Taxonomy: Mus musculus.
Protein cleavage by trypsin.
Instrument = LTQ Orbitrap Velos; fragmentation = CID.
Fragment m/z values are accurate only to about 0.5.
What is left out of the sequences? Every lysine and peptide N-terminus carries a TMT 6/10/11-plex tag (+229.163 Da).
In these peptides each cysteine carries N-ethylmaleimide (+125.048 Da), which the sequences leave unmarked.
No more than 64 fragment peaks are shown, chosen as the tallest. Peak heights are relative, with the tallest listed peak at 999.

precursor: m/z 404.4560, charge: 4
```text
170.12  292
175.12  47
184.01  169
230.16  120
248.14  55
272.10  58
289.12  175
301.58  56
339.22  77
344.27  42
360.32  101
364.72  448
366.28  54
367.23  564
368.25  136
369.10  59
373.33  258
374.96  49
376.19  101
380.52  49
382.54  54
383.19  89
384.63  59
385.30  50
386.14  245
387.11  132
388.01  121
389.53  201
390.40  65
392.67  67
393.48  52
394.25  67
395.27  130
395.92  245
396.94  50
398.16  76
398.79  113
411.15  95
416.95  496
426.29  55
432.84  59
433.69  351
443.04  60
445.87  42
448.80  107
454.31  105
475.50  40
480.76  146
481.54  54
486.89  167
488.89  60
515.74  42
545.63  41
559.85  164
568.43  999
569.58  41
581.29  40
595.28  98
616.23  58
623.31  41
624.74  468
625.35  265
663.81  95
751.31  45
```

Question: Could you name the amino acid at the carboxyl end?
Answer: R (arginine).

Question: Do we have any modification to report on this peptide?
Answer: No modifications to list.

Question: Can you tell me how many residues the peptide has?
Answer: Residue count: 9.

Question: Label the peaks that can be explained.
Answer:
175.12,y1
289.12,y2
339.22,a1
367.23,b1
368.25,b1 13C
376.19,y5++
416.95,y8+++
426.29,y3
432.84,b4++
454.31,y6++
568.43,y7++
595.28,b6++
624.74,y8++
663.81,b7++
751.31,y5

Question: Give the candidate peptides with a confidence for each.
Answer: HLCRPCHNR, probability 99%

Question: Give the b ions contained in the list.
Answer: b1, b4, b6 and b7.

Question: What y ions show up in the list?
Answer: y1, y2, y3, y5, y6, y7 and y8.

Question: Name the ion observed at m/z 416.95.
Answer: The signal at m/z 416.95 corresponds to y8+++, namely the last 8 residues (LCRPCHNR), charge 3+.